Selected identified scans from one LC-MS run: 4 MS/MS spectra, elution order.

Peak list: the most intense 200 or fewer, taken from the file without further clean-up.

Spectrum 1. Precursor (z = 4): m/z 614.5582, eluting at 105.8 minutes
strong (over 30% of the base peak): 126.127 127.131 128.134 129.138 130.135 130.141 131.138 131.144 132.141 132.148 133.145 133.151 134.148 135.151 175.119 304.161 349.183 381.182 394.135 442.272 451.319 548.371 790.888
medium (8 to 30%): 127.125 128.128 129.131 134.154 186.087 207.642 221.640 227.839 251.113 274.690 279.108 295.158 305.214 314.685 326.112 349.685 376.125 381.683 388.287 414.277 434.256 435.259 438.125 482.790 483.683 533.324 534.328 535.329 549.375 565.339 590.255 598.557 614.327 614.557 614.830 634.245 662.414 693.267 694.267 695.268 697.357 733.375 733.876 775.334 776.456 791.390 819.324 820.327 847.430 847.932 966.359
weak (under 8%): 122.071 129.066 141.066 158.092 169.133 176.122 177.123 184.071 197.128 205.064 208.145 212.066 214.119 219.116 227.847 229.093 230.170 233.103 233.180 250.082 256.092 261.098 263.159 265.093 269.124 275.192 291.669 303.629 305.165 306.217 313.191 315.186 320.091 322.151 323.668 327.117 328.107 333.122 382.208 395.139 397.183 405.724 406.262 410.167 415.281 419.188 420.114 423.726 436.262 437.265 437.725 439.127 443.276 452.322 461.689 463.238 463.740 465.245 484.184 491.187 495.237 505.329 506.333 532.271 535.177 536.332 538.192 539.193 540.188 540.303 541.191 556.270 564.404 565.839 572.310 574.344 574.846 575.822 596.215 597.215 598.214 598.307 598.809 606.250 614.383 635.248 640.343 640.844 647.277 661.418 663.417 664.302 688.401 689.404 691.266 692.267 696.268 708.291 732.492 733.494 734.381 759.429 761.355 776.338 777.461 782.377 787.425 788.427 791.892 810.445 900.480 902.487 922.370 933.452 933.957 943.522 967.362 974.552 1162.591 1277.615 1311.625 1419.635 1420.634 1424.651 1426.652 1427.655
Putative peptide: [+304.2071]-HM[+15.9949]GDLN[+0.9840]GEEADK[+304.2071]LDER as its M+1 isotope
Match confidence: 90%
Close rivals: none found
Explained peaks:
175.12 → y1
304.16 → y2
419.19 → y3
532.27 → y4
482.79 → y5^2+
540.30 → y6^2+
575.82 → y7^2+
640.34 → y8^2+
733.38 → y10^2+
790.89 → y11^2+
847.43 → y12^2+
933.45 → y14^2+
442.27 → b1
221.64 → b1^2+
295.16 → b2^2+
323.67 → b3^2+
761.36 → b4
381.18 → b4^2+
437.73 → b5^2+
495.24 → b6^2+
158.09 → y1-17
782.38 → y11-17^2+
697.36 → b4-64
810.45 → b5-64
414.28 → a1
598.31 → prec-64^4+
320.09 → M[+15.9949]GD internal
661.42 → DK[+304.2071]L internal
305.21 → whole tag
126.13 → tag reporter
127.13 → tag reporter
127.13 → tag reporter
128.13 → tag reporter
128.13 → tag reporter
129.13 → tag reporter
129.14 → tag reporter
130.14 → tag reporter
130.14 → tag reporter
131.14 → tag reporter
131.14 → tag reporter
132.14 → tag reporter
132.15 → tag reporter
133.15 → tag reporter
133.15 → tag reporter
134.15 → tag reporter
134.15 → tag reporter
135.15 → tag reporter
176.12 → y1 isotope
305.17 → y2 isotope
306.22 → whole tag isotope
381.68 → b4^2+ isotope
415.28 → a1 isotope
443.28 → b1 isotope
598.56 → prec-64^4+ isotope
598.81 → prec-64^4+ 2nd isotope
640.84 → y8^2+ isotope
733.88 → y10^2+ isotope
734.38 → y10^2+ 2nd isotope
791.39 → y11^2+ isotope
791.89 → y11^2+ 2nd isotope
847.93 → y12^2+ isotope
933.96 → y14^2+ isotope

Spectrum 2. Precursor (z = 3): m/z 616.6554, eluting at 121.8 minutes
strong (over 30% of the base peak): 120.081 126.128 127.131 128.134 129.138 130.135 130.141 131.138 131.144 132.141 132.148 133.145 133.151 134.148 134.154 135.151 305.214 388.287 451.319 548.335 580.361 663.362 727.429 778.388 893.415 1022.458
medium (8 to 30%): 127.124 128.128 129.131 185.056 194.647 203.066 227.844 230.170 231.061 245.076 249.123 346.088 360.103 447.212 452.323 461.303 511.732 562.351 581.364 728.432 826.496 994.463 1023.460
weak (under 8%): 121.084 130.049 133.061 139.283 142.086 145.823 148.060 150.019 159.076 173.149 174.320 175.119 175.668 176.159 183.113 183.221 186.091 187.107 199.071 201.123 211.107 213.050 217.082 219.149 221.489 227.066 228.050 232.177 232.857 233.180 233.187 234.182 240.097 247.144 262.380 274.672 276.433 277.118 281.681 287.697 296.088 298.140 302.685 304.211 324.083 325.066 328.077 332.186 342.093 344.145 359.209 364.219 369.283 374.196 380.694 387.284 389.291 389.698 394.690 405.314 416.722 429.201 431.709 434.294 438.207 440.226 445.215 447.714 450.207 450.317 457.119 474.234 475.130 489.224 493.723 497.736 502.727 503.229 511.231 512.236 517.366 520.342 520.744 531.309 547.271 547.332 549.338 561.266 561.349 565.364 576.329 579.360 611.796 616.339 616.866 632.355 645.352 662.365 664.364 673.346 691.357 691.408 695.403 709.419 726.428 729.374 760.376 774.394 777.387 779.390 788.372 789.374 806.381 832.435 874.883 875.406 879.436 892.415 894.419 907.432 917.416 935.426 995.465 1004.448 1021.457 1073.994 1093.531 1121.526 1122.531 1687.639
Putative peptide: DK[+304.2071]DDDEVFEK[+304.2071]
Match confidence: 99%
Close rivals: none found
Precursor mass error: -0.1 ppm
Explained peaks:
451.32 → y1
580.36 → y2
727.43 → y3
364.22 → y3^2+
826.50 → y4
548.34 → b2
274.67 → b2^2+
663.36 → b3
332.19 → b3^2+
778.39 → b4
389.70 → b4^2+
893.42 → b5
447.21 → b5^2+
1022.46 → b6
511.73 → b6^2+
1121.53 → b7
561.27 → b7^2+
434.29 → y1-17
562.35 → y2-18
281.68 → y2-18^2+
709.42 → y3-18
531.31 → b2-17
645.35 → b3-18
760.38 → b4-18
380.69 → b4-18^2+
875.41 → b5-18
438.21 → b5-18^2+
1004.45 → b6-18
502.73 → b6-18^2+
520.34 → a2
994.46 → a6
1093.53 → a7
203.07 → DD-28 internal
217.08 → DE-28 internal
219.15 → VF-28 internal
227.07 → DE-18 internal
231.06 → DD internal
245.08 → DE internal
247.14 → VF internal
249.12 → FE-28 internal
277.12 → FE internal
342.09 → DDE-18 internal
344.15 → DEV internal
346.09 → DDD internal
360.10 → DDE internal
475.13 → DDDE internal
120.08 → immonium F
305.21 → whole tag
126.13 → tag reporter
127.12 → tag reporter
127.13 → tag reporter
128.13 → tag reporter
128.13 → tag reporter
129.13 → tag reporter
129.14 → tag reporter
130.14 → tag reporter
130.14 → tag reporter
131.14 → tag reporter
131.14 → tag reporter
132.14 → tag reporter
132.15 → tag reporter
133.15 → tag reporter
133.15 → tag reporter
134.15 → tag reporter
134.15 → tag reporter
135.15 → tag reporter
121.08 → immonium F isotope
447.71 → b5^2+ isotope
452.32 → y1 isotope
503.23 → b6-18^2+ isotope
512.24 → b6^2+ isotope
549.34 → b2 isotope
581.36 → y2 isotope
664.36 → b3 isotope
728.43 → y3 isotope
779.39 → b4 isotope
894.42 → b5 isotope
995.47 → a6 isotope
1023.46 → b6 isotope
1122.53 → b7 isotope

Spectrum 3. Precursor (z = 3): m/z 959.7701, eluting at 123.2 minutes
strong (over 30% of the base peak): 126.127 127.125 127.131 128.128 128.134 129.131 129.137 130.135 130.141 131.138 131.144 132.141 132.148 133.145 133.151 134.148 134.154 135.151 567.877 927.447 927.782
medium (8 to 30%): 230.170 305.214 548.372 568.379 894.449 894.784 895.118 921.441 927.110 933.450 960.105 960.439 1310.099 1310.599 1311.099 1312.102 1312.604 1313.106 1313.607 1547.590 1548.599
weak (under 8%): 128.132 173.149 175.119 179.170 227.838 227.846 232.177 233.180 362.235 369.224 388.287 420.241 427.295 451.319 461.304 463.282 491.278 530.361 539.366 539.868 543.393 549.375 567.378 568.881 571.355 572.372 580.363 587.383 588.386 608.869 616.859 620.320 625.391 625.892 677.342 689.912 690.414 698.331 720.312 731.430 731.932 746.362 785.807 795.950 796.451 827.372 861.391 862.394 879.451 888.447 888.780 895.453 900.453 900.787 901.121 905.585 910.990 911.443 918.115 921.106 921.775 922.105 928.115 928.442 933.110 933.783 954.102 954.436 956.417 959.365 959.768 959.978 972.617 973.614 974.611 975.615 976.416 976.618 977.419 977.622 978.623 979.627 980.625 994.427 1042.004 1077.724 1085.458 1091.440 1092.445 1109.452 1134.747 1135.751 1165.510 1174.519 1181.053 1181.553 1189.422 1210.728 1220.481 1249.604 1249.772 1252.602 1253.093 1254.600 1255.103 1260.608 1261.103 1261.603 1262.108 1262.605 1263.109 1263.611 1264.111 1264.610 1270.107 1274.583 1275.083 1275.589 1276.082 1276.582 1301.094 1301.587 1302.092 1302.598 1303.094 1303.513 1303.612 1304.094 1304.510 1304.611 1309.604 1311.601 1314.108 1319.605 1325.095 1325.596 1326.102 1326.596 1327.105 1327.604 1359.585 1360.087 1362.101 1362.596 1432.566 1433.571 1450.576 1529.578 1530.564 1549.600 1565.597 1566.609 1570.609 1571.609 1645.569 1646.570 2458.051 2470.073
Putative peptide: [+304.2071]-GEEGS[+79.9663]DDDET[+79.9663]EN[+0.9840]GPK[+304.2071]PK[+304.2071]
Match confidence: 90%
Close rivals: none found
Precursor mass error: +2.1 ppm
Explained peaks:
451.32 → y1
548.37 → y2
1077.72 → y4
539.37 → y4^2+
1134.75 → y5
567.88 → y5^2+
1249.77 → y6
625.39 → y6^2+
689.91 → y7^2+
362.24 → b1
491.28 → b2
620.32 → b3
677.34 → b4
1189.42 → b8
530.36 → y2-18
731.43 → y8-98^2+
795.95 → y9-98^2+
746.36 → b5-98
861.39 → b6-98
976.42 → b7-98
1091.44 → b8-98
1220.48 → b9-98
1645.57 → b12-98
463.28 → a2
927.11 → prec-98^3+
959.77 → prec^3+
587.38 → GPK[+304.2071] internal
305.21 → whole tag
126.13 → tag reporter
127.13 → tag reporter
127.13 → tag reporter
128.13 → tag reporter
128.13 → tag reporter
128.13 → tag reporter
129.13 → tag reporter
129.14 → tag reporter
130.14 → tag reporter
130.14 → tag reporter
131.14 → tag reporter
131.14 → tag reporter
132.14 → tag reporter
132.15 → tag reporter
133.15 → tag reporter
133.15 → tag reporter
134.15 → tag reporter
134.15 → tag reporter
135.15 → tag reporter
539.87 → y4^2+ isotope
549.38 → y2 isotope
568.38 → y5^2+ isotope
568.88 → y5^2+ 2nd isotope
588.39 → GPK[+304.2071] internal isotope
625.89 → y6^2+ isotope
690.41 → y7^2+ isotope
731.93 → y8-98^2+ isotope
796.45 → y9-98^2+ isotope
862.39 → b6-98 isotope
977.42 → b7-98 isotope
1092.45 → b8-98 isotope
1135.75 → y5 isotope
1646.57 → b12-98 isotope

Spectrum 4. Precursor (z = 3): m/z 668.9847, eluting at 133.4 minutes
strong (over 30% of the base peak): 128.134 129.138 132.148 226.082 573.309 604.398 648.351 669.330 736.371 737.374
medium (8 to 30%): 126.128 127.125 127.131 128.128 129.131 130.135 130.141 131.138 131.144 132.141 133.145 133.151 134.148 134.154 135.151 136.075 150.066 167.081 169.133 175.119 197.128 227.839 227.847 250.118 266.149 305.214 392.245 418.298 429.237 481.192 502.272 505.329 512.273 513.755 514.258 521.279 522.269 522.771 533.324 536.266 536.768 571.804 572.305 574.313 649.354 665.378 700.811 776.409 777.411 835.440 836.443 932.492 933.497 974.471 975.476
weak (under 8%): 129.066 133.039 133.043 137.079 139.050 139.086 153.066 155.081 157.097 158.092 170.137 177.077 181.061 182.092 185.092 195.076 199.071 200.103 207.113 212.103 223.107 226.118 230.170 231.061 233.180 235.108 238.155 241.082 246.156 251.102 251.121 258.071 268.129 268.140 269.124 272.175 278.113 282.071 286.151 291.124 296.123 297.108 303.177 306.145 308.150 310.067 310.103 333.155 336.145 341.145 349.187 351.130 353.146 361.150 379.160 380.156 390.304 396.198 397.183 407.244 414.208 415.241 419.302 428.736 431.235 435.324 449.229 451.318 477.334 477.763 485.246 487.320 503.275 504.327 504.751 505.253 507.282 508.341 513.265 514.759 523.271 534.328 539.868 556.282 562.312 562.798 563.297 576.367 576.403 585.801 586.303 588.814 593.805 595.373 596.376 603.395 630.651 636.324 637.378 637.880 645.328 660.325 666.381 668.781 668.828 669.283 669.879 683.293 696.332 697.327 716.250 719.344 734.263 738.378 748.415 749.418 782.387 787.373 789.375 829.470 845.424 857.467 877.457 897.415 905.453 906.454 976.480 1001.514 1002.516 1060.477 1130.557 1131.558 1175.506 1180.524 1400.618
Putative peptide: [+304.2071]-LDDQES[+79.9663]PVYAAQQR as its M+1 isotope
Match confidence: 99%
Close rivals: none found
Explained peaks:
175.12 → y1
303.18 → y2
431.24 → y3
502.27 → y4
573.31 → y5
736.37 → y6
835.44 → y7
932.49 → y8
418.30 → b1
533.32 → b2
648.35 → b3
776.41 → b4
905.45 → b5
158.09 → y1-17
286.15 → y2-17
414.21 → y3-17
485.25 → y4-17
556.28 → y5-17
719.34 → y6-17
1001.51 → y9-98
1130.56 → y10-98
974.47 → b6-98
390.30 → a1
505.33 → a2
748.42 → a4
877.46 → a5
306.15 → YAA internal
136.08 → immonium Y
305.21 → whole tag
126.13 → tag reporter
127.13 → tag reporter
127.13 → tag reporter
128.13 → tag reporter
128.13 → tag reporter
129.13 → tag reporter
129.14 → tag reporter
130.14 → tag reporter
130.14 → tag reporter
131.14 → tag reporter
131.14 → tag reporter
132.14 → tag reporter
132.15 → tag reporter
133.15 → tag reporter
133.15 → tag reporter
134.15 → tag reporter
134.15 → tag reporter
135.15 → tag reporter
137.08 → immonium Y isotope
419.30 → b1 isotope
503.28 → y4 isotope
534.33 → b2 isotope
574.31 → y5 isotope
649.35 → b3 isotope
737.37 → y6 isotope
738.38 → y6 2nd isotope
749.42 → a4 isotope
777.41 → b4 isotope
836.44 → y7 isotope
906.45 → b5 isotope
933.50 → y8 isotope
975.48 → b6-98 isotope
976.48 → b6-98 2nd isotope
1002.52 → y9-98 isotope
1131.56 → y10-98 isotope

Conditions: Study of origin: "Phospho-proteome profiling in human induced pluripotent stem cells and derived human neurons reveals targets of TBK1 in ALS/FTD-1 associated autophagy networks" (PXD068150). The sample material stems from Homo sapiens. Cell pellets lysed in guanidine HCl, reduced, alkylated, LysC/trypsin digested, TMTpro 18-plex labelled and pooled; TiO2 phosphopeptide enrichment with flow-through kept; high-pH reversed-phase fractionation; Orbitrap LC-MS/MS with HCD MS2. Conditions of this sample: method: TMTpro 18-plex, Orbitrap HCD MS2. Proteins were digested with trypsin. How were the ions fragmented? By HCD.